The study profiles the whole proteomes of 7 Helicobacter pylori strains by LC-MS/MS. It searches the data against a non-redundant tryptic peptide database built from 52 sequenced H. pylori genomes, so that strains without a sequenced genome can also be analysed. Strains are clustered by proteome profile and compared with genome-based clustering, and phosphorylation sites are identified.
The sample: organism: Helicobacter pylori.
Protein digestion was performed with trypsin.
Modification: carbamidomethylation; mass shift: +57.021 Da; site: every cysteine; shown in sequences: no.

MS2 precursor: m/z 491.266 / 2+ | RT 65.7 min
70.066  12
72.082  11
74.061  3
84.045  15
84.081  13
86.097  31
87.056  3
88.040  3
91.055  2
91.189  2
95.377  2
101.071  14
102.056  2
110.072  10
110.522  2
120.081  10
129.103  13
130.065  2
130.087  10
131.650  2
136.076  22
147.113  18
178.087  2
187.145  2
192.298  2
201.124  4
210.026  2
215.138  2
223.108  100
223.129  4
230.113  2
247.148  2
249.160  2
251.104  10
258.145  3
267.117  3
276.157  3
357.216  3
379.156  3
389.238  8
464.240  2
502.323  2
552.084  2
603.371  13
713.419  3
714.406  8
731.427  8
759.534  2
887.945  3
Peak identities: y1+ +K (147.113) | y3+ +EL (389.238) | y4+ +I (502.323) | y5+ +T (603.371) | b3+ +TYN (379.156) | y1-H2O+ (129.103) | y1-NH3+ (130.087) | a1+ (74.061) | imm. E-H2O (84.045) | imm. K-NH3 (84.081) | imm. L/I (86.097) | imm. N (87.056) | imm. E (102.056) | imm. Y (136.076)
Best hit: TYNTIELK (confidence 80%) / other (confidence 20%)